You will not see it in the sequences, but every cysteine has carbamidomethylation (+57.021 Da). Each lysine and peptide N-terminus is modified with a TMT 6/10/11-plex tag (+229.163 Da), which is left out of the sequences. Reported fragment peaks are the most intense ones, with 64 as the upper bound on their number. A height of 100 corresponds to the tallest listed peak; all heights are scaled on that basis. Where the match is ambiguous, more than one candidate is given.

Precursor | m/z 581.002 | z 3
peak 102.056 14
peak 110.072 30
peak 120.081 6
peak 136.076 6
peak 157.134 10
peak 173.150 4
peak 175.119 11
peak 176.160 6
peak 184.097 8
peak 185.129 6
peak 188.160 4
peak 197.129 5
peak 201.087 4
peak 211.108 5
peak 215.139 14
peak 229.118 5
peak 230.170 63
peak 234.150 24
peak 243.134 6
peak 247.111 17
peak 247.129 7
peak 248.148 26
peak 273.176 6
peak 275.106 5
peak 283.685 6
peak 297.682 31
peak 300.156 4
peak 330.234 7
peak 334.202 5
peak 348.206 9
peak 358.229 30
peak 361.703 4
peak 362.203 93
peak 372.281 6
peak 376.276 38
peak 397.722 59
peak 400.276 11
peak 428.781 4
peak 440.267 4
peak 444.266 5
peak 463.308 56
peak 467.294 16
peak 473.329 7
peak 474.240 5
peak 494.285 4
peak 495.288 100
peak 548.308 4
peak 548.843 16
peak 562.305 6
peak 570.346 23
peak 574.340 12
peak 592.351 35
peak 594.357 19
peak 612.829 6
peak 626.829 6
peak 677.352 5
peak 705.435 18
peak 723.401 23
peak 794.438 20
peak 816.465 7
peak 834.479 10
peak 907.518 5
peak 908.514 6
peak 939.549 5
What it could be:
* QHVEAIELESK [0.99]
Modifications: only the fixed ones; Theoretical neutral mass: 1739.9823 Da; Bonds covered: 10 of 10; Neutral mass: 1739.984 Da; Order not fixed by the main ion series: none
Ions assigned:
  102.06 E immonium
  110.07 H immonium
  157.13 AI-CO internal
  185.13 AI internal
  201.09 EA internal
  211.11 VE-H2O internal
  215.14 IE-CO internal
  229.12 VE internal
  230.17 intact tag
  243.13 IE internal
  248.15 b2^2
  297.68 b3^2
  300.16 VEA internal
  330.23 a1
  358.23 b1
  362.20 b4^2
  376.28 y1
  397.72 b5^2
  463.31 y2
  467.29 a2
  495.29 b2
  574.34 y3-H2O
  592.35 y3
  594.36 b3
  705.44 y4
  723.40 b4
  794.44 b5
  816.47 y5-H2O
  834.48 y5
  907.52 b6

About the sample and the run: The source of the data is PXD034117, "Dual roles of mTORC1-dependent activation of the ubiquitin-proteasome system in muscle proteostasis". Sample species: Mus musculus. The protein sample was treated with trypsin for digestion. Instrument of acquisition: Q Exactive HF.